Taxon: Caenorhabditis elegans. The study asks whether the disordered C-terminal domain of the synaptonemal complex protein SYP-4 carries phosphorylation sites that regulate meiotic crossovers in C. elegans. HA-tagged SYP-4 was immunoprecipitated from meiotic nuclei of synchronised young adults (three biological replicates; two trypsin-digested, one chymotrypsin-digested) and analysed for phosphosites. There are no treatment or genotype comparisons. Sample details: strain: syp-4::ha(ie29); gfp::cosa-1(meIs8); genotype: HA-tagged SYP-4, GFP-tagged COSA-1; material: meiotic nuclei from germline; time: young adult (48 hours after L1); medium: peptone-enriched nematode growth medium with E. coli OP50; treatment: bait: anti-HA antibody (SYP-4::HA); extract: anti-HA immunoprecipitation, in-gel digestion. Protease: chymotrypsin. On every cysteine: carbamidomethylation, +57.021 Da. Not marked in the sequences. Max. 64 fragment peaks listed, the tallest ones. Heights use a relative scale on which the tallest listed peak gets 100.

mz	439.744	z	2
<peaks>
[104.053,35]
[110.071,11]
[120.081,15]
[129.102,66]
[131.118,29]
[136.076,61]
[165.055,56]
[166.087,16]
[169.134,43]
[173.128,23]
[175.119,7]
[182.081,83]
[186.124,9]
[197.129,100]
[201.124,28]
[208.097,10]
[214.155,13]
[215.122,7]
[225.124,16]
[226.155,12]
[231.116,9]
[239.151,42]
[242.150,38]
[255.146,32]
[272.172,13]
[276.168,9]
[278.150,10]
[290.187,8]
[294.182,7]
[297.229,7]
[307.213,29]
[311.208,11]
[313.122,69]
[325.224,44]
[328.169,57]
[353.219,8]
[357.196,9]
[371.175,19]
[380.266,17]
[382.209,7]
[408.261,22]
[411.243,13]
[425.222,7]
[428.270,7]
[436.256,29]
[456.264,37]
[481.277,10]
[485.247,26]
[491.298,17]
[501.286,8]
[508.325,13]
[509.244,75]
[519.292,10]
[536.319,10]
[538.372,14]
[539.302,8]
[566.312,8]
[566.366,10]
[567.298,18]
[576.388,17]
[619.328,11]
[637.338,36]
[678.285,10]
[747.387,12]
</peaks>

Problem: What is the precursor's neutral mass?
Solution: The calculation (m/z − 1.00728) × 2 returns 877.473 Da.

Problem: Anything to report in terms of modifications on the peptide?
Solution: No, none.

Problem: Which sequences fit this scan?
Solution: IQKPVMY, probability 0.98

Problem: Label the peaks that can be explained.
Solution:
ion	m/z
immonium M	104.053
immonium Y	136.076
y1	182.081
a2	214.155
b2-NH3	225.124
b2	242.150
y2	313.122
int. KPV	325.224
int. PVM	328.169
b3-NH3	353.219
int. KPVM	456.264
y4	509.244
a5	538.372
b5	566.366
y5	637.338

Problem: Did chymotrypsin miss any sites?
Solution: There are none.